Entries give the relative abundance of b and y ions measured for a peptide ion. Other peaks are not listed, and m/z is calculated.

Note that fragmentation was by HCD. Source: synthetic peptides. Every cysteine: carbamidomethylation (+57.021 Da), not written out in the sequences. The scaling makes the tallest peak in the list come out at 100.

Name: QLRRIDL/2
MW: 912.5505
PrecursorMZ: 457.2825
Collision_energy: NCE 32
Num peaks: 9
132.10 6 y1
247.13 8 y2
277.68 13 b4(2+)
334.22 7 b5(2+)
336.71 2 y5(2+)
391.74 100 b6(2+)
393.25 2 y6(2+)
398.25 2 b3
516.31 4 y4

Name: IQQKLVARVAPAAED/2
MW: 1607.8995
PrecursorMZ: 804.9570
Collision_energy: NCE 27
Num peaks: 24
242.15 42 b2
334.12 5 y3
370.21 21 b3
498.30 11 b4
502.21 100 y5
554.35 11 b10(2+)
573.25 16 y6
602.88 11 b11(2+)
611.39 21 b5
638.40 26 b12(2+)
673.92 42 b13(2+)
684.39 26 y13(2+)
710.46 11 b6
738.44 58 b14(2+)
748.41 11 y14(2+)
828.42 11 y8
899.46 32 y9
937.59 5 b8
998.53 37 y10
1036.66 16 b9
1107.70 68 b10
1111.61 42 y11
1239.71 21 y12
1367.76 21 y13

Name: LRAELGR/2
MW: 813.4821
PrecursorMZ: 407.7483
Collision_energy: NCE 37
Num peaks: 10
175.12 90 y1
232.14 11 y2
270.19 14 b2
345.22 41 y3
351.21 16 y6(2+)
470.27 48 b4
474.27 16 y4
545.30 100 y5
583.36 12 b5
640.38 19 b6

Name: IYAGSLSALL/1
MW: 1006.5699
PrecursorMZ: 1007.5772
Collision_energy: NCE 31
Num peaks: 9
245.19 23 y2
277.15 90 b2
348.19 50 b3
405.21 25 b4
492.25 100 b5
605.33 40 b6
692.36 37 b7
763.40 79 b8
876.48 19 b9

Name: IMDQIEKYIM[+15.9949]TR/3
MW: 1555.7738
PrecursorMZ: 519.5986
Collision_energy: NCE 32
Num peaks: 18
175.12 6 y1
245.13 11 b2
276.17 6 y2
360.16 2 b3
414.23 7 y6(2+)
423.20 12 y3
478.75 7 y7(2+)
488.22 8 b4
535.29 16 y8(2+)
536.29 17 y4
599.32 19 y9(2+)
656.83 81 y10(2+)
699.35 38 y5
722.35 100 y11(2+)
827.44 27 y6
956.49 35 y7
1021.50 2 b8
1069.57 10 y8

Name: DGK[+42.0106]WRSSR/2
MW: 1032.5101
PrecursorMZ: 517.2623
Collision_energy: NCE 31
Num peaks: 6
175.12 5 y1
343.16 7 b3
349.18 4 y3
459.75 100 y7(2+)
685.34 2 b5
859.41 2 b7

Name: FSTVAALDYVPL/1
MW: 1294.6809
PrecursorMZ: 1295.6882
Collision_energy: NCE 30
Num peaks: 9
229.15 48 y2
235.11 11 b2
336.16 14 b3
435.22 45 b4
506.26 70 b5
577.30 71 b6
690.38 42 b7
805.41 100 b8
968.47 19 b9

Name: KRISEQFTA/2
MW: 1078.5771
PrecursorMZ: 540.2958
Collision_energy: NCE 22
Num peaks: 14
191.10 24 y2
285.20 2 b2
338.17 7 y3
371.71 3 b6(2+)
398.29 1 b3
445.25 37 b7(2+)
466.23 2 y4
485.32 1 b4
495.77 100 b8(2+)
614.36 6 b5
742.42 14 b6
795.39 2 y7
889.49 28 b7
951.49 2 y8

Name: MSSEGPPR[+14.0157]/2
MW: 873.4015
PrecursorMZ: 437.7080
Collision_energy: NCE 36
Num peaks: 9
189.13 18 y1
219.08 15 b2
286.19 10 y2
306.11 2 b3
383.24 29 y3
440.26 100 y4
569.30 22 y5
656.34 54 y6
743.37 59 y7